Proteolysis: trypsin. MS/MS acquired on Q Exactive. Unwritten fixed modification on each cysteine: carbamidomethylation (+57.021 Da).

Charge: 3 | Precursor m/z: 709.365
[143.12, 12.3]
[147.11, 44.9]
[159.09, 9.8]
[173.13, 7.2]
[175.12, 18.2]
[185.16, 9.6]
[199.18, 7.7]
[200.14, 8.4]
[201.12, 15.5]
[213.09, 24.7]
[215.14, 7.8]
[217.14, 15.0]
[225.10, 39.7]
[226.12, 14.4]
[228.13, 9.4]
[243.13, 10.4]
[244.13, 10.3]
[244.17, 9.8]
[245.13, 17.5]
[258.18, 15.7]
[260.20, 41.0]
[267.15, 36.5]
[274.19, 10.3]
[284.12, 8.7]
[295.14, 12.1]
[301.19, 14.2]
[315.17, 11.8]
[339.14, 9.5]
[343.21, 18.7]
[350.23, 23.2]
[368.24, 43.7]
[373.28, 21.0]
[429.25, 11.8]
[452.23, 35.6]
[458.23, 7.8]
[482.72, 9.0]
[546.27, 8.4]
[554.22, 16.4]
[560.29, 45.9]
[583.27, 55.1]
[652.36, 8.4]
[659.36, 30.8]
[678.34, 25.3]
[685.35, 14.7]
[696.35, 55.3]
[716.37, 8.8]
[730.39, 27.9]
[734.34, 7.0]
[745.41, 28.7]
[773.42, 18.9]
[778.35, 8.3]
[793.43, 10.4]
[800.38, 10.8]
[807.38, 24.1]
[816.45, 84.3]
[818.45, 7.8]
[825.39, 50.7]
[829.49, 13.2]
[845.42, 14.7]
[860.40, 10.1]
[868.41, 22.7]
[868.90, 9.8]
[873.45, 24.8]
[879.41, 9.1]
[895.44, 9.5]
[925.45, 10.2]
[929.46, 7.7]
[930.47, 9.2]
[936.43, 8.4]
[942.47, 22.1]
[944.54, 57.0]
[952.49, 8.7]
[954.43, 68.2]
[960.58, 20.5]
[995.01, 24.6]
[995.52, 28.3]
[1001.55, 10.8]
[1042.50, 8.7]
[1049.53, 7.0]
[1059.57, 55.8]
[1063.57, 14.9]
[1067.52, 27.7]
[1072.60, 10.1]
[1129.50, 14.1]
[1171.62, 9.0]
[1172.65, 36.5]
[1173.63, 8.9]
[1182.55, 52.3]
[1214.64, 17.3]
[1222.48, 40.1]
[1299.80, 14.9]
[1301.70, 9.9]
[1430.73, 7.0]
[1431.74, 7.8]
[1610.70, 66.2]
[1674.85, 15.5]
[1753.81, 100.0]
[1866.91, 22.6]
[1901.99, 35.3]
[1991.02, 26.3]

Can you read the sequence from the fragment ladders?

Precursor (3+) at m/z 709.365: neutral mass 2125.073 Da.

y ladder, read from the C-terminal end, beginning with water plus a proton (19.018):
y1 147.11: +128.09 = K
y2 260.20: +113.09 = L/I
y3 373.28: +113.08 = L/I
y? 745.41: +372.13 = an unread stretch
y? 816.45: +71.04 = A
y? 944.54: +128.09 = K
y? 1059.57: +115.03 = D
y? 1172.65: +113.08 = L/I
y? 1301.70: +129.05 = E
y? 1430.73: +129.03 = E
y? 1674.85: +244.12 = tentatively F + P, or L/I + M, order unknown
y? 1901.99: +227.14 = tentatively A + R, or L/I + N, or Q + V, order unknown
Intact peptide (MH+) less the final y ion: 224.09 = tentatively H + S, order unknown

The b series goes from the N-terminus, and its starting value is a proton (1.007):
b2 225.10: +224.09 = tentatively H + S, order unknown
b3 339.14: +114.04 = N
b4 452.23: +113.09 = L/I
b5 583.27: +131.04 = M
b6 696.35: +113.08 = L/I
b7 825.39: +129.04 = E
b8 954.43: +129.04 = E
b9 1067.52: +113.09 = L/I
b10 1182.55: +115.03 = D
b? 1753.81: +571.26 = an unread stretch
MH+ - H2O - last b ion: 354.26 = an unread stretch

That gives [224.09]NLMLEELDKA[372.13]LLK; these steps do not settle the rest. L = Leu or Ile.

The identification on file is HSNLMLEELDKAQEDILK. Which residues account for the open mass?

HS accounts for the 224.09 gap (calc. 224.091).
QED accounts for the 372.13 gap (calc. 372.128).
Its calculated mass is 2125.073 Da, and the precursor gives 2125.073.

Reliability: 0.99
Peak annotations: 147.11 [y1], 200.14 [int KA], 215.14 [int LE-28], 217.14 [int LM-28], 225.10 [b2], 228.13 [int NL], 243.13 [int LE], 244.13 [int DK], 245.13 [int LM], 260.20 [y2], 315.17 [int SNL], 339.14 [b3], 373.28 [y3], 452.23 [b4], 583.27 [b5], 678.34 [b6-18], 696.35 [b6], 745.41 [y6], 807.38 [b7-18], 816.45 [y7], 825.39 [b7], 868.90 [b15-17(2+)], 936.43 [b8-18], 944.54 [y8], 954.43 [b8], 995.01 [y17(2+)], 1059.57 [y9], 1067.52 [b9], 1172.65 [y10], 1182.55 [b10], 1301.70 [y11], 1430.73 [y12], 1674.85 [y14], 1753.81 [b15], 1901.99 [y16]